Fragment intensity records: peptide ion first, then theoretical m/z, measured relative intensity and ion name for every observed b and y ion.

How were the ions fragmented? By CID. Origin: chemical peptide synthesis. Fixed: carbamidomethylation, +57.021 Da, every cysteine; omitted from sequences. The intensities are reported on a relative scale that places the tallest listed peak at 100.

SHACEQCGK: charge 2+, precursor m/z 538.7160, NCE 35
204.134 : 6 y2
225.098 : 45 b2
296.135 : 26 b3
311.137 : 2 y5^2
357.137 : 4 b6^2
364.165 : 18 y3
391.152 : 15 y6^2
426.671 : 9 y7^2
437.153 : 3 b7^2
456.166 : 28 b4
465.663 : 16 b8^2
495.200 : 66 y8^2
621.266 : 23 y5
713.267 : 10 b6
781.297 : 19 y6
852.334 : 100 y7
873.298 : 8 b7

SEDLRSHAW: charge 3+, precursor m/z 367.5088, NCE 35
205.097 : 17 y1
207.100 : 1 y3^2
217.082 : 23 b2
276.134 : 6 y2
301.151 : 1 b5^2
328.667 : 2 y5^2
332.109 : 38 b3
344.667 : 6 b6^2
385.209 : 89 y6^2
413.193 : 7 y3
413.196 : 7 b7^2
442.722 : 100 y7^2
445.193 : 3 b4
448.715 : 24 b8^2
500.225 : 1 y4
507.244 : 24 y8^2
601.294 : 1 b5
656.326 : 1 y5
769.410 : 1 y6
884.437 : 1 y7

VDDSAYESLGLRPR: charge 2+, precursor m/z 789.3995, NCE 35
272.172 : 4 y2
330.130 : 1 b3
399.751 : 6 y7^2
417.162 : 1 b4
428.273 : 1 y3
464.272 : 1 y8^2
488.199 : 2 b5
541.357 : 2 y4
545.804 : 2 y9^2
581.322 : 12 y10^2
598.378 : 4 y5
624.838 : 100 y11^2
651.262 : 2 b6
682.352 : 83 y12^2
711.462 : 7 y6
739.865 : 4 y13^2
780.305 : 28 b7
798.494 : 6 y7
867.337 : 2 b8
927.537 : 1 y8
980.421 : 1 b9
1037.442 : 1 b10
1090.600 : 2 y9
1150.526 : 1 b11
1161.637 : 1 y10
1306.627 : 5 b12
1403.680 : 1 b13

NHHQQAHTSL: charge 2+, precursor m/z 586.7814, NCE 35
219.134 : 7 y2
252.109 : 34 b2
320.182 : 4 y3
323.146 : 3 b5^2
389.168 : 7 b3
427.194 : 44 b7^2
457.241 : 14 y4
461.230 : 10 y8^2
477.718 : 24 b8^2
517.227 : 5 b4
521.234 : 100 b9^2
528.278 : 19 y5
529.760 : 34 y9^2
645.285 : 10 b5
656.336 : 7 y6
716.322 : 13 b6
784.395 : 11 y7
853.381 : 10 b7
921.454 : 45 y8
954.429 : 4 b8
1041.461 : 4 b9
1058.513 : 1 y9

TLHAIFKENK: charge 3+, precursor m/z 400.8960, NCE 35
131.081 : 1 y2^2
147.113 : 13 y1
195.603 : 3 y3^2
212.121 : 1 b4^2
215.139 : 100 b2
259.650 : 6 y4^2
261.156 : 73 y2
268.663 : 4 b5^2
333.184 : 30 y5^2
342.197 : 2 b6^2
352.198 : 37 b3
390.198 : 30 y3
406.245 : 6 b7^2
423.235 : 13 b4
425.245 : 100 y7^2
470.766 : 58 b8^2
518.293 : 38 y4
527.788 : 41 b9^2
550.317 : 59 y9^2
665.362 : 38 y5
683.388 : 17 b6
778.446 : 31 y6
811.482 : 3 b7
849.483 : 16 y7
940.525 : 1 b8

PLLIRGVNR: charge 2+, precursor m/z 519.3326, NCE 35
175.119 : 46 y1
211.144 : 61 b2
223.130 : 2 y4^2
289.162 : 8 y2
297.210 : 1 b5^2
301.180 : 2 y5^2
324.228 : 47 b3
357.722 : 7 y6^2
375.255 : 5 b7^2
388.230 : 7 y3
414.264 : 52 y7^2
437.312 : 8 b4
445.252 : 100 y4
470.806 : 14 y8^2
593.413 : 42 b5
601.353 : 7 y5
650.435 : 3 b6
714.437 : 10 y6
749.503 : 21 b7
827.521 : 18 y7
863.546 : 99 b8
940.605 : 3 y8

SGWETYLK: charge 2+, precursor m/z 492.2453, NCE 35
145.061 : 2 b2
147.113 : 3 y1
260.197 : 5 y2
327.179 : 1 y5^2
331.140 : 24 b3
420.219 : 100 y6^2
423.260 : 9 y3
448.729 : 4 y7^2
460.183 : 12 b4
524.308 : 30 y4
561.230 : 3 b5
653.350 : 78 y5
724.294 : 3 b6
837.378 : 15 b7
839.430 : 34 y6
896.451 : 6 y7